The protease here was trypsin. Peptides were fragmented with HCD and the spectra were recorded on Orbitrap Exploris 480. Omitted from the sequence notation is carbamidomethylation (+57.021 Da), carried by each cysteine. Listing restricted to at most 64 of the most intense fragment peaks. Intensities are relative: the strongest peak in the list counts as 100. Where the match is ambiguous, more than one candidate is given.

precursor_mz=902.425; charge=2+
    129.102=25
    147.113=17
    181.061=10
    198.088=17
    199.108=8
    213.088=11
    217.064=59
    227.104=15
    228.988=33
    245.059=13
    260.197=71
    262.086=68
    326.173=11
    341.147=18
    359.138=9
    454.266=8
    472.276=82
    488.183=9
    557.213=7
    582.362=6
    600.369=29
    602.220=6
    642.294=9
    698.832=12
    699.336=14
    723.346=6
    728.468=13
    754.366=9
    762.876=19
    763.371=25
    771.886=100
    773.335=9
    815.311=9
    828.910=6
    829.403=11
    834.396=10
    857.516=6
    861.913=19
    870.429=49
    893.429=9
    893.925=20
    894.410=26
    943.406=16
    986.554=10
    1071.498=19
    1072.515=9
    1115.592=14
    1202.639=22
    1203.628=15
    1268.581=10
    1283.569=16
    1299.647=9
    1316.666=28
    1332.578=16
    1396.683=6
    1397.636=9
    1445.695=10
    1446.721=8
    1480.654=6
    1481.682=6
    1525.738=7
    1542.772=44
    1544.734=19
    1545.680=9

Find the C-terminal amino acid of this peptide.
K = lysine.

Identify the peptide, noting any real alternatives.
M[+15.9949]NPENSEEEKKPDIK (99%)

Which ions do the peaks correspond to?
129.102	y1-H2O
147.113	y1
198.088	b2-CH4SO
199.108	int PE-CO
213.088	int PD
227.104	int PE
245.059	b2-NH3
260.197	y2
262.086	b2
326.173	int PDI
341.147	int NPE
359.138	b3
454.266	y4-H2O
472.276	y4
488.183	b4
582.362	y5-H2O
600.369	y5
602.220	b5
728.468	y6
762.876	y13-H2O²⁺
763.371	y13-NH3²⁺
771.886	y13²⁺
828.910	y14²⁺
857.516	y7
870.429	prec-CH4SO²⁺
893.429	prec-H2O²⁺
893.925	prec-NH3²⁺
986.554	y8
1115.592	y9
1202.639	y10
1268.581	b11-CH4SO
1299.647	y11-NH3
1316.666	y11
1332.578	b11
1445.695	y12
1480.654	b13-CH4SO
1525.738	y13-NH3
1542.772	y13

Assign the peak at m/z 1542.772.
The m/z 1542.772 peak is y13, meaning the last 13 residues (PENSEEEKKPDIK), charge 1+.